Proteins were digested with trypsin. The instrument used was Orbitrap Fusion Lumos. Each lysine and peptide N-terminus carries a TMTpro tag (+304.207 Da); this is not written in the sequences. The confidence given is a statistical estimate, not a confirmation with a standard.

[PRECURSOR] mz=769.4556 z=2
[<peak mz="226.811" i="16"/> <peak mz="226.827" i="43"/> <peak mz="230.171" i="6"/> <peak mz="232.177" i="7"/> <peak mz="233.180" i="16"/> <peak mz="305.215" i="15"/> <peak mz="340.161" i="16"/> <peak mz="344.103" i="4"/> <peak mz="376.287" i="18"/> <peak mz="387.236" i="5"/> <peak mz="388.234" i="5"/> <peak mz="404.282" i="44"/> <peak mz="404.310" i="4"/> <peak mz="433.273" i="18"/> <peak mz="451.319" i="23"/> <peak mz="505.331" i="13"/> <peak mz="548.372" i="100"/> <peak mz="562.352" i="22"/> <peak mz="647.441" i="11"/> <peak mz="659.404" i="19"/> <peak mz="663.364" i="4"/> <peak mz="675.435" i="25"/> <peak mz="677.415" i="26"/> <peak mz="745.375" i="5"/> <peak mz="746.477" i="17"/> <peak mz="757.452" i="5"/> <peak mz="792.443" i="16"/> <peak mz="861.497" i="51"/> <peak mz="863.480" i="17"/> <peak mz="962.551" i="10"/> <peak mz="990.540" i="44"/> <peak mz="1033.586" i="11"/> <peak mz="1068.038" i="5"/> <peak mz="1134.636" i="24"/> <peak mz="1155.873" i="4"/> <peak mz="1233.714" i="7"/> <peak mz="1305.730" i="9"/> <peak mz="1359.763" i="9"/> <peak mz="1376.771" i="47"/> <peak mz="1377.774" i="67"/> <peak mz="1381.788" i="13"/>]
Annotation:
ion	m/z
tag ion	305.215
a1+	376.287
b1+	404.282
y1+	451.319
b2+	505.331
y2+	548.372
b3+	562.352
a4+	647.441
y3-H2O+	659.404
b4+	675.435
y3+	677.415
b5+	746.477
y4+	792.443
b6+	861.497
y5+	863.480
a7+	962.551
b7+	990.540
y7+	1033.586
y8+	1134.636
Peptide: VTGLADEPK 0.99
Elemental formula: C56[13C]14H118N12[15N]4O21
Monoisotopic mass: 1536.9009 Da
Precursor error: -2.7 ppm
Matched intensity: 62%
Bond coverage: 8 of 8
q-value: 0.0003
Precursor neutral mass: 1536.897 Da
Residues whose order the peaks leave open: none